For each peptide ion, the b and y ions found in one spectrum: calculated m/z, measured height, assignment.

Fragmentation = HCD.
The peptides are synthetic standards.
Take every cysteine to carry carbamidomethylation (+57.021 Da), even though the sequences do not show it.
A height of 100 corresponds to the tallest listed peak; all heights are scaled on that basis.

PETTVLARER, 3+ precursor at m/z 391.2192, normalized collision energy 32
- 945.548 = 1 [y8]
- 844.500 = 2 [y7]
- 743.452 = 5 [y6]
- 644.384 = 7 [y5]
- 641.350 = 3 [b6]
- 537.799 = 100 [y9^2]
- 531.300 = 5 [y4]
- 528.266 = 1 [b5]
- 499.269 = 1 [b9^2]
- 473.277 = 84 [y8^2]
- 460.263 = 1 [y3]
- 434.748 = 1 [b8^2]
- 429.198 = 1 [b4]
- 422.754 = 16 [y7^2]
- 372.230 = 7 [y6^2]
- 328.150 = 1 [b3]
- 322.696 = 4 [y5^2]
- 304.162 = 3 [y2]
- 266.154 = 1 [y4^2]
- 230.635 = 1 [y3^2]
- 227.103 = 10 [b2]
- 175.119 = 14 [y1]

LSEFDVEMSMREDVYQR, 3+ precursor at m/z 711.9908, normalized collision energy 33
- 1010.941 = 100 [y16^2]
- 967.425 = 58 [y15^2]
- 902.903 = 90 [y14^2]
- 829.369 = 75 [y13^2]
- 771.856 = 94 [y12^2]
- 722.321 = 50 [y11^2]
- 657.800 = 51 [y10^2]
- 592.280 = 19 [y9^2]
- 565.309 = 42 [y4]
- 466.241 = 8 [y3]
- 330.166 = 9 [b3]
- 201.123 = 47 [b2]
- 175.119 = 55 [y1]

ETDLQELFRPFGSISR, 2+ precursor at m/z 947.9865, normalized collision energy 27
- 1720.854 = 4 [b15]
- 1132.563 = 8 [b9]
- 976.462 = 2 [b8]
- 883.465 = 25 [y15^2]
- 832.941 = 7 [y14^2]
- 829.394 = 2 [b7]
- 775.428 = 100 [y13^2]
- 763.410 = 15 [y7]
- 718.886 = 2 [y12^2]
- 716.310 = 2 [b6]
- 590.335 = 12 [y10^2]
- 533.793 = 1 [y9^2]
- 459.209 = 1 [b4]
- 346.124 = 2 [b3]
- 262.151 = 1 [y2]
- 175.119 = 6 [y1]